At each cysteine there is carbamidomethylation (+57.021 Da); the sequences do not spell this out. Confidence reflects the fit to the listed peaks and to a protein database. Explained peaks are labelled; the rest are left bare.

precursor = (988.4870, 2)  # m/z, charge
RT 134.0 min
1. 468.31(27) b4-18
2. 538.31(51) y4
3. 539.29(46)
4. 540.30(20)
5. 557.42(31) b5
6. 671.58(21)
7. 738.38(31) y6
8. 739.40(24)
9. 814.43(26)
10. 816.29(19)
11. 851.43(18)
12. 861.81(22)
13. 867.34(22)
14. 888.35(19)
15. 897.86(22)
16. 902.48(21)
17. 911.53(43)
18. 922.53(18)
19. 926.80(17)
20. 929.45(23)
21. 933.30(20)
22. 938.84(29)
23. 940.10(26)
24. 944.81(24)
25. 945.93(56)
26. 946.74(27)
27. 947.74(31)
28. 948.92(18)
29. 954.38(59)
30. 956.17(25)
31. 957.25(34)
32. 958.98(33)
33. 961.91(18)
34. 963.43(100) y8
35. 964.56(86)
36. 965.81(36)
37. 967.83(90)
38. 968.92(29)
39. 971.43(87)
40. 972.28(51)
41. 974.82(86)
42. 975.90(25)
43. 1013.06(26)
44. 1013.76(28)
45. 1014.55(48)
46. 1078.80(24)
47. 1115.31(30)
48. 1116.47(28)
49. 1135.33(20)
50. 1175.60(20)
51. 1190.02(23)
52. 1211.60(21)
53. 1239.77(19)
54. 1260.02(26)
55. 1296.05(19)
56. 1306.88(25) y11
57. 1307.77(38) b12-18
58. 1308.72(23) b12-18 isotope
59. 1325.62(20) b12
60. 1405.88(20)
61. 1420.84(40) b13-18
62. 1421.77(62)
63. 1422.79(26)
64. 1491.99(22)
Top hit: [+43.0058]-LVTEALDNNPQSIEDFK
How sure: 35%
Close rivals: none of these, probability 65%
Measured neutral mass: 1974.959 Da

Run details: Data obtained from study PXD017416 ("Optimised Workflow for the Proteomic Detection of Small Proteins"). The origin of the sample is Bacillus subtilis subsp. subtilis str. 168. Experimental condition: strain: 168 trp+; material: cells; extract: Lys-C digest; method: LTQ Orbitrap Elite, CID. Fragmentation: CID. Fragments were measured at unit resolution, so match them within 0.5 m/z.